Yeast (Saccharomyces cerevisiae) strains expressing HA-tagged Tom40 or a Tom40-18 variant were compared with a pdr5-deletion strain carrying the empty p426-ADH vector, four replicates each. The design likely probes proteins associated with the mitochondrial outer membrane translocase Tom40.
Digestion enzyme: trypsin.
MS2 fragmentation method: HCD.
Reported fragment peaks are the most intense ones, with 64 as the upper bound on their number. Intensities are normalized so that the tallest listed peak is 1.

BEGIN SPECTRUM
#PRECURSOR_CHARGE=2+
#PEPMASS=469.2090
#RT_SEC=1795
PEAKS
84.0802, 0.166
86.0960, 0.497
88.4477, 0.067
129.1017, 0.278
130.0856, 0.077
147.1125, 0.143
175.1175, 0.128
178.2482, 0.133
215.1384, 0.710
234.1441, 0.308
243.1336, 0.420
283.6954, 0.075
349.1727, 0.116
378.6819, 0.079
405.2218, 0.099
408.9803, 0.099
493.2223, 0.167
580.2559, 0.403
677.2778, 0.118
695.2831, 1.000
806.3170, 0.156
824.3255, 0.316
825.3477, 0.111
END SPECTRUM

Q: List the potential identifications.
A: {"LEDSGSDSK": 0.99}

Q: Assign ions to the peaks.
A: 84.0802: Imm-K-NH3; 86.0960: Imm-L/I; 129.1017: y1-H2O; 130.0856: y1-NH3; 147.1125: y1; 215.1384: a2; 234.1441: y2; 243.1336: b2; 349.1727: y3; 493.2223: y5; 580.2559: y6; 677.2778: y7-H2O; 695.2831: y7; 806.3170: y8-H2O; 824.3255: y8